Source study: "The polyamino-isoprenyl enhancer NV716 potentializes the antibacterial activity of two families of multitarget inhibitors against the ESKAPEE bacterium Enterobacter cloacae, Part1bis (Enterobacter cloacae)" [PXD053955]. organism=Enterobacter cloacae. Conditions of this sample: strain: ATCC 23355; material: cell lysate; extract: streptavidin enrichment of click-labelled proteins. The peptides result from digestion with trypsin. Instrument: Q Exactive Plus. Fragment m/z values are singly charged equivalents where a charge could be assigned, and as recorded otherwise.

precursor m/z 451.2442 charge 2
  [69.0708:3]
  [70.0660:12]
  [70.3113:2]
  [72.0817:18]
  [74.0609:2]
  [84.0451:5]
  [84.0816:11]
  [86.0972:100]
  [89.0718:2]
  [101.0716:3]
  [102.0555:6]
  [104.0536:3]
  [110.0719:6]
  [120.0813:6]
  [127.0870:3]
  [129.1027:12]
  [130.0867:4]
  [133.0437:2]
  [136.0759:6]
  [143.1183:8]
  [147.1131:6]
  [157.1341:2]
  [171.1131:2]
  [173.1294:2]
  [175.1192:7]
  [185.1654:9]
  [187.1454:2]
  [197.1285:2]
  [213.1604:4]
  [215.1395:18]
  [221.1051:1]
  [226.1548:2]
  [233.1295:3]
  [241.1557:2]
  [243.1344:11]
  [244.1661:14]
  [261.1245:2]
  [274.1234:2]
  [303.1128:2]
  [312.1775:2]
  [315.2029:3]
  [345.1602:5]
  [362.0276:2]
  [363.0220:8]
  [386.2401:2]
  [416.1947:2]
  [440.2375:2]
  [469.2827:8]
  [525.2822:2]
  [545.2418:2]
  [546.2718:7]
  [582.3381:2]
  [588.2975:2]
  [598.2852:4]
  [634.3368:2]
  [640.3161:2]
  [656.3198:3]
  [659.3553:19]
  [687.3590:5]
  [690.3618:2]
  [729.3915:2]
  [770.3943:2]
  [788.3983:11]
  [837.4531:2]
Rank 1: IELC(cam)AAPK (0.99)
Formula: C39H68N10O12S | Monoisotopic mass: 900.4739 Da | Precursor mass error: -0.0 ppm | Bond coverage: 7 of 7 | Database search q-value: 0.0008 | Species: Enterobacter cloacae | Neutral mass: 900.474 Da | Order not fixed by the main ion series: none
Identified fragments:
immonium L/I 86.0972
y6 659.3553
a2 215.1395
y2 244.1661
y1-H2O 129.1027
immonium P 70.0660
immonium K-NH3 84.0816
b2 243.1344
y7 788.3983
y5 546.2718
y1 147.1131
immonium E 102.0555
immonium E-H2O 84.0451
internal-LC(cam)A 345.1602
y1-NH3 130.0867
y3 315.2029
y4 386.2401
y2-H2O 226.1548
internal-LC(cam)AA 416.1947
y7-H2O 770.3943
internal-C(cam)AA 303.1128
b6-H2O 640.3161
immonium C(cam) 133.0437
internal-LC(cam) 274.1234